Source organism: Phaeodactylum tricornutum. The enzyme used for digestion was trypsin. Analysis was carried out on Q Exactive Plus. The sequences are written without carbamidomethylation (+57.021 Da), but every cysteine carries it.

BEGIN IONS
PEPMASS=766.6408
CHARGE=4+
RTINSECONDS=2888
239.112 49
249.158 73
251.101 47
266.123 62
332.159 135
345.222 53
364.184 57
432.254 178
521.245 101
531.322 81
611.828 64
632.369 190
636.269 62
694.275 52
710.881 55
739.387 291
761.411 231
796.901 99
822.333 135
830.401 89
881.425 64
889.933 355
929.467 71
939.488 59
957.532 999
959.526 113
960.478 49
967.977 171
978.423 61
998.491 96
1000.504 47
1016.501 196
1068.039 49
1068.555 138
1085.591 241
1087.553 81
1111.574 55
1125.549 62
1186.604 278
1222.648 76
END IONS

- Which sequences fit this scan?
    VSYILTHDSIGVGEDGPTHQPVETVSGLR	99%

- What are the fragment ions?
  345.222 → y3+
432.254 → y4+
531.322 → y5+
632.369 → y6+
761.411 → y7+
957.532 → y9+
1085.591 → y10+
1222.648 → y11+
611.828 → y11++
710.881 → y13++
739.387 → y14++
796.901 → y15++
889.933 → y17++
967.977 → y19++
1068.039 → y21++
1125.549 → y22++
929.467 → b8+
1016.501 → b9+
1186.604 → b11+
1068.555 → y10-NH3+
881.425 → y17-NH3++
332.159 → b3-H2O+
998.491 → b9-H2O+
1111.574 → b10-H2O+
239.112 → internal TH
251.101 → internal SY
266.123 → internal HQ
364.184 → internal SYI